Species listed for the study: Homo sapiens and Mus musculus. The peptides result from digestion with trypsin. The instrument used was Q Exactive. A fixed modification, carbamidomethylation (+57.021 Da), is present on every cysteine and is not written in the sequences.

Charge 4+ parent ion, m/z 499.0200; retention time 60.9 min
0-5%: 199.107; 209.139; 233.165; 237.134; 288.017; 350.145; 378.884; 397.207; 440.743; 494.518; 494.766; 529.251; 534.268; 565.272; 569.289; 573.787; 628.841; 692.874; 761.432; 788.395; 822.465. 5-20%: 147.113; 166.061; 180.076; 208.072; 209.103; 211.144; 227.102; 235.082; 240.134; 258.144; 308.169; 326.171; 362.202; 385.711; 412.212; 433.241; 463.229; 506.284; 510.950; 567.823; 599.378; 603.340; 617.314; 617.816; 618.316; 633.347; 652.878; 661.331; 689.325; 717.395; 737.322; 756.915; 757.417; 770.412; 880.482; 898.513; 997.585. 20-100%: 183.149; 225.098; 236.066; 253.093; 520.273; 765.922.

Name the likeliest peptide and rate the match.
- DHPLPEVAHVKHLSASQK | 0.99

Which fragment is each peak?
y1 +K 147.113 | y3 +SQ 362.202 | y4 +A 433.241 | y5 +S 520.273 | y7 +HL 770.412 | y7^2+ 385.711 | y8 +K 898.513 | y9 +V 997.585 | y10^2+ +H 567.823 | y10^3+ 378.884 | y11^2+ +A 603.340 | y12^2+ +V 652.878 | y13^2+ +E 717.395 | y14^2+ +P 765.922 | y14^3+ 510.950 | y15^2+ +L 822.465 | b2 +DH 253.093 | b3 +P 350.145 | b4 +L 463.229 | b6 +PE 689.325 | b7 +V 788.395 | y2-NH3 258.144 | y14-H2O^2+ 756.915 | b2-H2O 235.082 | a2 225.098 | a6 661.331 | precursor-H2O^4+ 494.518 | precursor-NH3^4+ 494.766 | int(PL-CO) 183.149 | int(PE-CO) 199.107 | int(AH) 209.103 | int(HV-CO) 209.139 | int(PL) 211.144 | int(PE) 227.102 | int(HV) 237.134 | int(VAH) 308.169 | int(PEV) 326.171 | int(PEVA) 397.207 | int(PEVAH) 534.268 | y14-H2O^2+ isotope 757.417

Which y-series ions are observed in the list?
y1, y3, y4, y5, y7, y8, y9, y10, y11, y12, y13, y14 and y15.

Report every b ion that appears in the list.
b2, b3, b4, b6 and b7.